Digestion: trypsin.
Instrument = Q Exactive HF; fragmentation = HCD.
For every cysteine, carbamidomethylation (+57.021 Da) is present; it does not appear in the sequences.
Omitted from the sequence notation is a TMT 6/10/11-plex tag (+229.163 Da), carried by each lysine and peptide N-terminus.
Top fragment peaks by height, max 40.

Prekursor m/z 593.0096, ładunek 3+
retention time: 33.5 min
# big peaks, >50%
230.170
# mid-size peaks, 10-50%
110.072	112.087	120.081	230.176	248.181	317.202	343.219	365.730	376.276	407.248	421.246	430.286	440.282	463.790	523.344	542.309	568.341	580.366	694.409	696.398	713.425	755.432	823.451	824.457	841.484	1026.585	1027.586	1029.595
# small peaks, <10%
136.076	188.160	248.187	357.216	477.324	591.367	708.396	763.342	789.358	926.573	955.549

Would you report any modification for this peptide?
No, none.

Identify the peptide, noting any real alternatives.
- RAQQQLENGFK (confident, 99%)

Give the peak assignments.
376.276 [y1], 523.344 [y2], 580.366 [y3], 694.409 [y4], 823.451 [y5], 713.425 [b4], 357.216 [b4(2+)], 841.484 [b5], 421.246 [b5(2+)], 542.309 [b7(2+)], 440.282 [b2-NH3], 568.341 [b3-NH3], 696.398 [b4-NH3], 824.457 [b5-NH3], 112.087 [immonium R-NH3], 120.081 [immonium F], 230.170 [intact tag]